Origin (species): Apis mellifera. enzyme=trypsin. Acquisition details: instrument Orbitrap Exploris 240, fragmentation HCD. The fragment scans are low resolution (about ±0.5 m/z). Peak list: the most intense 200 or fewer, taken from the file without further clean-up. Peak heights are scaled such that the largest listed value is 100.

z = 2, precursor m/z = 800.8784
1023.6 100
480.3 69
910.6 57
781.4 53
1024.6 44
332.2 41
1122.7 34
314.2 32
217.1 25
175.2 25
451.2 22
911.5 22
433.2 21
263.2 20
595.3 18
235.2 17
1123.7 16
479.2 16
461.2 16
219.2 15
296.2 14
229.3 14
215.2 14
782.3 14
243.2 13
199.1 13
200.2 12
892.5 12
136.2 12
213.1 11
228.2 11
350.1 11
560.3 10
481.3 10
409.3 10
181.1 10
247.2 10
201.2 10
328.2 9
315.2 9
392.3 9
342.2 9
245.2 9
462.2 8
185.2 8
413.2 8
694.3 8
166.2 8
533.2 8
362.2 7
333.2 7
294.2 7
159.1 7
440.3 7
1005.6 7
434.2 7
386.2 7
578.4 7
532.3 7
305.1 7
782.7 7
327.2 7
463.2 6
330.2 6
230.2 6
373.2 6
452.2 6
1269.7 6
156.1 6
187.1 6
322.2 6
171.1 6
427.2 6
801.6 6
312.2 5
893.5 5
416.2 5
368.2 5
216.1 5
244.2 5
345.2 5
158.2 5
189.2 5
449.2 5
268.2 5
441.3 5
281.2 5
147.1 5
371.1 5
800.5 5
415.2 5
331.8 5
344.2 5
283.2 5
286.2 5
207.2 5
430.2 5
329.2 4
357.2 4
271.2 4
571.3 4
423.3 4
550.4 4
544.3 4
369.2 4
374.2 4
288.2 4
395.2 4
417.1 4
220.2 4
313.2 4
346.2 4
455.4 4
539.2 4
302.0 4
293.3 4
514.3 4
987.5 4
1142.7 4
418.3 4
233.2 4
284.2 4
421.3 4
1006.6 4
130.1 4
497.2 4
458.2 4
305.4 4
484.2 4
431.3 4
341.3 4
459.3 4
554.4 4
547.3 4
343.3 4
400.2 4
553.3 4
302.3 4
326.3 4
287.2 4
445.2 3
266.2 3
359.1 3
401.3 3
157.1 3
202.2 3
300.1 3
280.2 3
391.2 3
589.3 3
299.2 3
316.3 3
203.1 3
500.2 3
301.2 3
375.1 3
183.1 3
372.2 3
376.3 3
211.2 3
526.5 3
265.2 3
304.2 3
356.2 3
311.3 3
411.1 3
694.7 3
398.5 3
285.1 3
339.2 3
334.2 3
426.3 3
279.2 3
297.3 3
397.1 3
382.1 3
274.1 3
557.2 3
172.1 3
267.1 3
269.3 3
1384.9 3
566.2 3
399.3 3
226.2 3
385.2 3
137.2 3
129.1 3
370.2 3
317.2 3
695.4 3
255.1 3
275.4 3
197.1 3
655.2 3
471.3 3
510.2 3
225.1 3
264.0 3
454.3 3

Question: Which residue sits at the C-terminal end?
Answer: Arginine, R.

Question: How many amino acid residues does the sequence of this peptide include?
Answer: The peptide is 14 residues long.

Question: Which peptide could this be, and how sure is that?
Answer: ESDFVLESVDASFR
Confidence: 99%

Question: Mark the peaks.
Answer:
ion	m/z
y1-NH3	158.2
y1	175.2
a2	189.2
b2-H2O	199.1
b2	217.1
b3-H2O	314.2
y2	322.2
b3	332.2
y3-NH3	392.3
y3	409.3
a4	451.2
b4-H2O	461.2
b4	479.2
y4	480.3
y4 13C	481.3
b5-H2O	560.3
y5	595.3
y6	694.3
y7	781.4
y7 13C	782.3
y8-H2O	892.5
y8	910.6
y8 13C	911.5
y9-H2O	1005.6
y9	1023.6
y9 13C	1024.6
y10	1122.7
y10 13C	1123.7
y11	1269.7

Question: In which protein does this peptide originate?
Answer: Translocon-associated protein subunit alpha (LOC551353, A0A7M7RAK6), residues 96 to 109.

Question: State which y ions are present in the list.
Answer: y1, y2, y3, y4, y5, y6, y7, y8, y9, y10 and y11.